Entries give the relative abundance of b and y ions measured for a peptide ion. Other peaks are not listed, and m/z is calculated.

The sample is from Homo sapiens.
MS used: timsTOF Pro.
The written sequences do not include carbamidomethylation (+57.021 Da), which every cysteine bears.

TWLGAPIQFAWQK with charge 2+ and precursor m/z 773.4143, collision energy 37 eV
288.134 70 = b2,
401.218 100 = b3,
458.240 43 = b4,
461.251 34 = y3,
529.277 27 = b5,
532.288 52 = y4,
626.330 22 = b6,
679.356 53 = y5,
807.415 40 = y6,
920.499 47 = y7,
1014.541 18 = b9,
1017.552 53 = y8,
1088.589 40 = y9,
1145.610 79 = y10,
1258.694 81 = y11

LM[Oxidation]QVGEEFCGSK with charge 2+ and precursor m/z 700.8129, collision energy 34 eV
261.127 93 = b2,
291.166 40 = y3,
389.185 86 = b3,
451.197 40 = y4,
488.254 77 = b4,
598.265 53 = y5,
727.308 100 = y6,
803.360 40 = b7,
856.351 12 = y7,
913.372 81 = y8,
1012.440 46 = y9,
1140.499 44 = y10

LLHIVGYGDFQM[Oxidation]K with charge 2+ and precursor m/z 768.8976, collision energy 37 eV
294.148 92 = y2,
364.234 14 = b3,
477.318 81 = b4,
569.275 89 = y4,
576.387 100 = b5,
741.324 40 = y6,
796.472 46 = b7,
961.408 36 = y8,
1115.588 15 = b10,
1243.647 28 = b11